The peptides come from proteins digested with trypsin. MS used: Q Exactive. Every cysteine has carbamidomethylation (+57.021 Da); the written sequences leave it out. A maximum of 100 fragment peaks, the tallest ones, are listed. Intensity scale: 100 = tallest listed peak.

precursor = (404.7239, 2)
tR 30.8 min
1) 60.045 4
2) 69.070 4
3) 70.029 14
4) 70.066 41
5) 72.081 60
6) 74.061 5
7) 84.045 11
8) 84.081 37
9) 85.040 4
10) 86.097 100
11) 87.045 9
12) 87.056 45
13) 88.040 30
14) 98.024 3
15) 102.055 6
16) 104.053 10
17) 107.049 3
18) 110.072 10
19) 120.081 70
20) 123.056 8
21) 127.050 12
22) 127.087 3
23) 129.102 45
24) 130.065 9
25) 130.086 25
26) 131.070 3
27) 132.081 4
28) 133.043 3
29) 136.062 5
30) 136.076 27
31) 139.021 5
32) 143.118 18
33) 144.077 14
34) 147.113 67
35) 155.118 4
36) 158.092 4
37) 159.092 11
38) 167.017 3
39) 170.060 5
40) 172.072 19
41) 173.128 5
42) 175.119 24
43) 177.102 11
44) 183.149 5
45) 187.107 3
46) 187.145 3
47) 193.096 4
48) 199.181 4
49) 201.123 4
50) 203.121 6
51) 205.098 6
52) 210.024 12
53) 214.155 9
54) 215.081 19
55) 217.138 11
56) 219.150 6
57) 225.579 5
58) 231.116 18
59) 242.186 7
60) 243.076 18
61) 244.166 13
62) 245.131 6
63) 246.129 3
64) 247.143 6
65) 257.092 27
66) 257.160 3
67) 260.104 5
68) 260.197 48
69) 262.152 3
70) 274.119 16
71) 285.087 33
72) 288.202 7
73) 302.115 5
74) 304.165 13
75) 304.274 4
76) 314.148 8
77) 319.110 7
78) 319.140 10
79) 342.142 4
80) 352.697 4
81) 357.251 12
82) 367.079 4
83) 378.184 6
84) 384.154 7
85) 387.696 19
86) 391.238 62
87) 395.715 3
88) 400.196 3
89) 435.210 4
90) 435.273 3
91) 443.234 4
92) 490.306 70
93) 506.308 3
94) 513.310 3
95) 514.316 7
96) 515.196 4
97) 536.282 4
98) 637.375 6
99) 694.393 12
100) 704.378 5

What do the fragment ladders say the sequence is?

The precursor ion at m/z 404.7239 carries charge 2+, so its neutral mass is 807.433 Da.

Starting from water plus a proton (19.018), the y series reads from the C-terminus:
y1 147.113: +128.095 = K
y2 260.197: +113.084 = L/I
y3 391.238: +131.041 = M
y4 490.306: +99.068 = V
y5 637.375: +147.069 = F
y6 694.393: +57.018 = G
Gap from the last y ion to MH+: 114.05 = N

Reading from the N-terminal end, the b series starts at a proton (1.007):
b2 172.072: +171.065 = a gap that may be G + N (this step gives no order)
b3 319.140: +147.068 = F

The assignment is NGFVMLK, and calculation gives its mass as 807.431 Da. The ladders do not distinguish L from I.

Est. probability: 99%
Ions assigned:
72.081,immonium V
84.081,immonium K-NH3
86.097,immonium L/I
87.056,a(1)
104.053,immonium M
120.081,immonium F
129.102,y(1)-H2O
130.086,y(1)-NH3
144.077,a(2)
147.113,y(1)
172.072,b(2)
177.102,internal-GF-CO
203.121,internal-VM-CO
205.098,internal-GF
217.138,internal-ML-CO
219.150,internal-FV-CO
231.116,internal-VM
242.186,y(2)-H2O
245.131,internal-ML
247.143,internal-FV
260.197,y(2)
302.115,b(3)-NH3
304.165,internal-GFV
319.140,b(3)
378.184,internal-FVM
391.238,y(3)
395.715,p-H2O++
400.196,b(4)-H2O
435.210,internal-GFVM
490.306,y(4)
637.375,y(5)
694.393,y(6)